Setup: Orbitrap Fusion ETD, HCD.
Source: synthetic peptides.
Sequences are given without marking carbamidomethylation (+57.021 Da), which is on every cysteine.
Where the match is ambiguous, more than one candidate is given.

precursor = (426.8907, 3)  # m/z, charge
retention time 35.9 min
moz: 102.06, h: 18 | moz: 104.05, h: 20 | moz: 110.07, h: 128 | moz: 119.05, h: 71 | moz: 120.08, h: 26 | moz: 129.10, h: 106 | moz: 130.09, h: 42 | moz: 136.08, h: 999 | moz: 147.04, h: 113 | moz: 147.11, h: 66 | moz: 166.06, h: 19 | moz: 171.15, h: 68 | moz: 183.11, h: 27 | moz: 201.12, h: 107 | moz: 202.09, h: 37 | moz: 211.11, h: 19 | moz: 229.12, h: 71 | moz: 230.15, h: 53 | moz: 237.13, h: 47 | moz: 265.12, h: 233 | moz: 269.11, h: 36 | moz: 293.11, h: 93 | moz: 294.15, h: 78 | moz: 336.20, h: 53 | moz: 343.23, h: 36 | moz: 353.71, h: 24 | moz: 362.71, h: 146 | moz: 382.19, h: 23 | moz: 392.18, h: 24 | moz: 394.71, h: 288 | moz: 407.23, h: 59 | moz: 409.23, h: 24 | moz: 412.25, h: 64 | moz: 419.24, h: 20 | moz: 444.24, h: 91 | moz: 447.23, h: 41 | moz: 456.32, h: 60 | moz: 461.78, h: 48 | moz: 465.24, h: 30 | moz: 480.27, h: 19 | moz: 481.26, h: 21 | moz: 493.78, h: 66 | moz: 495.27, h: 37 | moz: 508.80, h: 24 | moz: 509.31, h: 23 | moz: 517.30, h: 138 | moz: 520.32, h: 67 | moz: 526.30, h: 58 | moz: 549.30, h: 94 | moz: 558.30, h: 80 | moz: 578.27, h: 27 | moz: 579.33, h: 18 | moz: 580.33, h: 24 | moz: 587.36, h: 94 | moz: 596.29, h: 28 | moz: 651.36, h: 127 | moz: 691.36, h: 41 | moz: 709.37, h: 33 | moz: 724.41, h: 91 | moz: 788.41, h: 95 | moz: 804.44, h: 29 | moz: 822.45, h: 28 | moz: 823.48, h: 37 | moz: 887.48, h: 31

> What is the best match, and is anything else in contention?
YEVVHMLLM(ox)K (confidence 99%)

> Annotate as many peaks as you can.
102.06: imm(E), 104.05: imm(M), 110.07: imm(H), 129.10: y1-H2O, 130.09: y1-NH3, 136.08: imm(Y), 147.11: y1, 201.12: EV-CO internal, 211.11: EV-H2O internal, 229.12: EV internal, 230.15: y2-CH4SO, 237.13: VH internal, 265.12: a2, 269.11: HM internal, 293.11: b2, 294.15: y2, 336.20: VVH internal, 343.23: y3-CH4SO, 362.71: y6-CH4SO++, 382.19: HML internal, 392.18: b3, 394.71: y6++, 407.23: y3, 412.25: y7-CH4SO++, 444.24: y7++, 456.32: y4-CH4SO, 461.78: y8-CH4SO++, 465.24: EVVH internal, 481.26: VHML internal, 493.78: y8++, 495.27: HMLL internal, 520.32: y4, 526.30: y9-CH4SO++, 549.30: y9-H2O++, 558.30: y9++, 587.36: y5-CH4SO, 651.36: y5, 724.41: y6-CH4SO, 788.41: y6, 823.48: y7-CH4SO, 887.48: y7